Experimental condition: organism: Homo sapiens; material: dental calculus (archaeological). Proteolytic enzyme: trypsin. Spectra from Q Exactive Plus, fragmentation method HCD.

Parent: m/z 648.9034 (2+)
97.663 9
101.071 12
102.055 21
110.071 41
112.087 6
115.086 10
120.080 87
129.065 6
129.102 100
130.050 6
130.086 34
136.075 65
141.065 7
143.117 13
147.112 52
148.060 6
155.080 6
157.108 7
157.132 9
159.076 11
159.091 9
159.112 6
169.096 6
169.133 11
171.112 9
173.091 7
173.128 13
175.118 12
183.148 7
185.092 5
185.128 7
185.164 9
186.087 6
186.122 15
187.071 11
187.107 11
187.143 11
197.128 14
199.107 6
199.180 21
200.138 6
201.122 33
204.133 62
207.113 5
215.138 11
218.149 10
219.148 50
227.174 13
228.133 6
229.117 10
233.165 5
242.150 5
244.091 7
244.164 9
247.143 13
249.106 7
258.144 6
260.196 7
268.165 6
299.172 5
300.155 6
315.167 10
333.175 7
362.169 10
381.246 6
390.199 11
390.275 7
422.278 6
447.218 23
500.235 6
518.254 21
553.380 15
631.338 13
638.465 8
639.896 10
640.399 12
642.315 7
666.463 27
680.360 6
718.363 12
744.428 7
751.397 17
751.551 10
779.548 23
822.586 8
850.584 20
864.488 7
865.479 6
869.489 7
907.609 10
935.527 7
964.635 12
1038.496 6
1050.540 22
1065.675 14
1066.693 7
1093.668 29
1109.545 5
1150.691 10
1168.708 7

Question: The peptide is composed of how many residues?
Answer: Residues: 13.

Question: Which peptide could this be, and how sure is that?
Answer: RVLAIILAGGEGK
Confidence: almost certain, 99%

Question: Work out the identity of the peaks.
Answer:
| m/z | ion |
|---|---|
| 102.055 | imm. E |
| 112.087 | imm. R-NH3 |
| 129.102 | y1-H2O |
| 130.086 | y1-NH3 |
| 147.112 | y1 |
| 186.087 | int AGG |
| 186.122 | y2-H2O |
| 187.107 | y2-NH3 |
| 204.133 | y2 |
| 242.150 | int LAG |
| 244.091 | int GGE |
| 299.172 | int LAGG |
| 315.167 | y3-H2O |
| 333.175 | y3 |
| 390.199 | y4 |
| 390.275 | b7++ |
| 447.218 | y5 |
| 518.254 | y6 |
| 553.380 | b5 |
| 631.338 | y7 |
| 638.465 | a6 |
| 639.896 | precursor-H2O++ |
| 640.399 | precursor-H2O++ M+1 |
| 666.463 | b6 |
| 744.428 | y8 |
| 751.551 | a7 |
| 779.548 | b7 |
| 822.586 | a8 |
| 850.584 | b8 |
| 907.609 | b9 |
| 964.635 | b10 |
| 1065.675 | a11 |
| 1093.668 | b11 |
| 1150.691 | b12 |